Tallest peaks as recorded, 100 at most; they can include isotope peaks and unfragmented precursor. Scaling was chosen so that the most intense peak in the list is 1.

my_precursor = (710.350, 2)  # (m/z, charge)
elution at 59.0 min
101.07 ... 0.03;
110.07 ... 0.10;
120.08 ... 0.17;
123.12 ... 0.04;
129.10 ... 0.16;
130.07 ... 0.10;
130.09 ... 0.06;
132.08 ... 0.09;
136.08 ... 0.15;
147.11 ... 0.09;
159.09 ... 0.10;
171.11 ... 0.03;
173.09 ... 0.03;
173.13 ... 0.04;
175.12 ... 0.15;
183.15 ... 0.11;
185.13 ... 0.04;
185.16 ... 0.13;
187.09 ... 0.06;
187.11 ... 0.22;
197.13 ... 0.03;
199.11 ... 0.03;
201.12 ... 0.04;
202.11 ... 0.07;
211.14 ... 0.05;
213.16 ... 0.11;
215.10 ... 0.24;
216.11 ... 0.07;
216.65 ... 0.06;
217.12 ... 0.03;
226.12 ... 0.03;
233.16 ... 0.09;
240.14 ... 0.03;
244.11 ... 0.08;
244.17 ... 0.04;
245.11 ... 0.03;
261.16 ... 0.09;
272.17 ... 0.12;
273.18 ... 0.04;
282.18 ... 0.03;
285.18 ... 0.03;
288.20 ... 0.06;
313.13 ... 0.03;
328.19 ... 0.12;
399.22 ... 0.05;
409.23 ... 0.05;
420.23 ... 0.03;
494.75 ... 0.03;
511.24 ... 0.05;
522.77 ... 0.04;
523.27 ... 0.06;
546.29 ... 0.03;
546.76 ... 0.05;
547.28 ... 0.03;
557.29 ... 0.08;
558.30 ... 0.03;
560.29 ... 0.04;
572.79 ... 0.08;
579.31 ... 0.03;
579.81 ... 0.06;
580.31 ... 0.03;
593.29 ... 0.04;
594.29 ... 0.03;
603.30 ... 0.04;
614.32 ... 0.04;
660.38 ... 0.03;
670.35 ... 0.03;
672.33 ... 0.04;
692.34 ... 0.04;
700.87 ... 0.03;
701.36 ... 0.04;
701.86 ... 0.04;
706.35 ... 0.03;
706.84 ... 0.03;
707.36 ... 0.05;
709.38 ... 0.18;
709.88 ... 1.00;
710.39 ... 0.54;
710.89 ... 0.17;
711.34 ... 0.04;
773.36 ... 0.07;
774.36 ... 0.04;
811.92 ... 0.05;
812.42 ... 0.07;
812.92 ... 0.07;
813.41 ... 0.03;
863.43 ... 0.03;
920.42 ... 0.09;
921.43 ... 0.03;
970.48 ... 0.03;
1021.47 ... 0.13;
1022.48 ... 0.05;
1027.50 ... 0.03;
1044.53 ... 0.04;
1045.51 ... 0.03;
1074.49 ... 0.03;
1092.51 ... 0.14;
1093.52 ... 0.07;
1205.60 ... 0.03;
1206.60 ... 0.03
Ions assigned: y1 (147.11), y3 (420.23), y4 (557.29), y6 (773.36), y7 (920.42), y8 (1021.47), y8^2+ (511.24), y9 (1092.51), y9^2+ (546.76), y10 (1205.60), y10^2+ (603.30), b2 (215.10), b3 (328.19), b4 (399.22), y1-H2O (129.10), y1-NH3 (130.09), y9-H2O (1074.49), a2 (187.11), H immonium (110.07), F immonium (120.08), y6 isotope (774.36), y7 isotope (921.43), y8 isotope (1022.48), y9 isotope (1093.52), y10 isotope (1206.60)
Candidates, best first:
#1 DVIATFTDHC(cam)IK - high
Modified residues: carbamidomethylation on C10
Theoretical neutral mass: 1418.6864 Da
Explained intensity: 28%
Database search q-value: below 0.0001
Protein: Zinc finger ZZ-type and EF-hand domain-containing protein 1 (Zzef1, Q5SSH7)
Species: Mus musculus
Measured neutral mass: 1418.685 Da
Order taken from the database: D1-V2, T7-D8, C10-I11

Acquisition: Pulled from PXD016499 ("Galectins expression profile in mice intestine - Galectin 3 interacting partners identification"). Sample species: Mus musculus. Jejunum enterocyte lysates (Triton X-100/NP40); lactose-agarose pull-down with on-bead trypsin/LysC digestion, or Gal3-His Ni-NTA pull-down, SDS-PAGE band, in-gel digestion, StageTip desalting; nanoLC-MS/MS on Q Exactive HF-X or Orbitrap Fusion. Sample details: strain: C57BL/6; material: jejunum enterocytes. The protein sample was treated with trypsin for digestion. Fragmentation used: HCD.